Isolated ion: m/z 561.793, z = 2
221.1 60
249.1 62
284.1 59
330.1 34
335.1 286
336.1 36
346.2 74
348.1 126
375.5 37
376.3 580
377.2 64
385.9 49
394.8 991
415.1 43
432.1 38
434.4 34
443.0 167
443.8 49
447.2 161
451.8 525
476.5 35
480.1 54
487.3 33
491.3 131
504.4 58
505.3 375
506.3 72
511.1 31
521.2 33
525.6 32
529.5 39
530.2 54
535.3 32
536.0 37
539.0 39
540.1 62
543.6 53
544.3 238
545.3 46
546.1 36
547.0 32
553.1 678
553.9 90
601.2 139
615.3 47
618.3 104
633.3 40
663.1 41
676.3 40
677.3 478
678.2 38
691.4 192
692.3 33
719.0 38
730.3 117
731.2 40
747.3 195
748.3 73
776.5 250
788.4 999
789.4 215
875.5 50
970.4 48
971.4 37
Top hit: YGNPWEK(tmt) (confidence 0.99)
Formula: C50[13C]4H76N11[15N]O14
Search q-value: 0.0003
Neutral mass: 1121.571 Da
Assignments: 376.3 y1+; 505.3 y2+; 691.4 y3+; 788.4 y4+; 394.8 y4++; 451.8 y5++; 221.1 b2+; 335.1 b3+; 432.1 b4+; 618.3 b5+; 747.3 b6+; 487.3 y2-H2O+; 415.1 b4-NH3+; 601.2 b5-NH3+; 730.3 b6-NH3+; 553.1 precursor-H2O++; 377.2 y1+ 13C; 506.3 y2+ 13C; 692.3 y3+ 13C; 731.2 b6-NH3+ 13C; 748.3 b6+ 13C; 789.4 y4+ 13C

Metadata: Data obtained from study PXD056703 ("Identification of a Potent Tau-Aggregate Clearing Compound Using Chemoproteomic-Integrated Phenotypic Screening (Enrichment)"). The sample material stems from Homo sapiens. The sample: strain: SH-SY5Y; material: cell lysate; extract: streptavidin enrichment of probe-labelled proteins. Proteolytic enzyme: trypsin. Instrument: Orbitrap Fusion Lumos, CID. Fragment masses are of low resolution, good to about 0.5 m/z.